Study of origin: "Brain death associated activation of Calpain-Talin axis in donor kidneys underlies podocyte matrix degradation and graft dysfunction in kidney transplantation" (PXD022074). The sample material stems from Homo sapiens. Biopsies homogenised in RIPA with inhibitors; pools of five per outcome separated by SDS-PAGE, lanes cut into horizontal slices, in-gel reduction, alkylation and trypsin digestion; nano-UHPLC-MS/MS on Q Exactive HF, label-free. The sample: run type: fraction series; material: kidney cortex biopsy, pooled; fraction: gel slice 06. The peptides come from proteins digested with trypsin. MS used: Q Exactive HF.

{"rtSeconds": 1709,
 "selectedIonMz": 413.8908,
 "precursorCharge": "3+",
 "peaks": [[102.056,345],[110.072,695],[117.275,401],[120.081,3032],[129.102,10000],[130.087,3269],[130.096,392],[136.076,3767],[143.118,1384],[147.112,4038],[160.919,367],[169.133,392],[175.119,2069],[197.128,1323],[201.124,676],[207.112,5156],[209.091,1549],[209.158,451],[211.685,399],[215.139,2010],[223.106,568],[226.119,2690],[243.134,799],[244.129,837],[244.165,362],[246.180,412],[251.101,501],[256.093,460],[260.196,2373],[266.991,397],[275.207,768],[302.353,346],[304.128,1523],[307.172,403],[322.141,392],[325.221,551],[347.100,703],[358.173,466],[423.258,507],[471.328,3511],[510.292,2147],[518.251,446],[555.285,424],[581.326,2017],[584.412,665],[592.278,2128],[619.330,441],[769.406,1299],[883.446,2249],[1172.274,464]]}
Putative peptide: IDKNSTASYLK [almost certain, 99%]
Modifications: none | Elemental formula: C54H90N14O19 | Monoisotopic mass: 1238.6507 Da | Matched intensity: 48% | Source protein: Cordon-bleu protein-like 1 (COBLL1, Q53SF7) | Measured neutral mass: 1238.651 Da | Stretches of unproven order: I1-K3, S5-T6
Explained peaks: y1-H2O 129.102; y1-NH3 130.087; immonium Y 136.076; y1 147.112; a2 201.124; y2 260.196; internal ASY-H2O 304.128; internal ASY 322.141; internal DKN 358.173; y3 423.258; y4 510.292; y5 581.326; y7 769.406; y8 883.446